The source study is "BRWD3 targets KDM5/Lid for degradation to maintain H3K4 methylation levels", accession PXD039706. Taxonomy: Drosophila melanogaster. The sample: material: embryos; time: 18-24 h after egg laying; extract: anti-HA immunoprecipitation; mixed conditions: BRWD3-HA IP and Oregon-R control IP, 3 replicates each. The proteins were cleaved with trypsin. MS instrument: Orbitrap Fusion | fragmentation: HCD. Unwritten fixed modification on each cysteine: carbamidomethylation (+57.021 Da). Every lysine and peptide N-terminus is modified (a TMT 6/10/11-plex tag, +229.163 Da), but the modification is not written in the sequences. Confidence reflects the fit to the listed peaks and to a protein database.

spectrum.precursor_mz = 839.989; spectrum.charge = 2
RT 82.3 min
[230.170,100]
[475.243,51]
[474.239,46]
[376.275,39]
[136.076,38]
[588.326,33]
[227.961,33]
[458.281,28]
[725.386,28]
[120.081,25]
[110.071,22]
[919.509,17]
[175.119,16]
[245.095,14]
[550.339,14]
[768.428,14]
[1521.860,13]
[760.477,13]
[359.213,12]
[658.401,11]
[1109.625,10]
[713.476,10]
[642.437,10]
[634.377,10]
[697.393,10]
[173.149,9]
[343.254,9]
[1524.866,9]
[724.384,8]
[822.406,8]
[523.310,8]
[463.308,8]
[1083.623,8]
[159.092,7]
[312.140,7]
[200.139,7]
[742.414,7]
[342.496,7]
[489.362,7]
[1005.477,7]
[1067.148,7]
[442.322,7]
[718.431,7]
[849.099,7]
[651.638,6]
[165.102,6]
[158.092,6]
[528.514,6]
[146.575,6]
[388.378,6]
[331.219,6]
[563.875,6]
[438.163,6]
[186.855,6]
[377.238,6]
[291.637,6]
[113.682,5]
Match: IDLSFNPLSSK
Confidence: high, 99%
Runners-up: none found
Monoisotopic mass: 1677.9707 Da
Neutral mass: 1677.963 Da
Ion assignments: immonium F at 120.081, intact tag at 230.170, b1 at 343.254, y1 at 376.275, b2 at 458.281, y2 at 463.308, y3 at 550.339, b4 at 658.401, y5 at 760.477, b6 at 919.509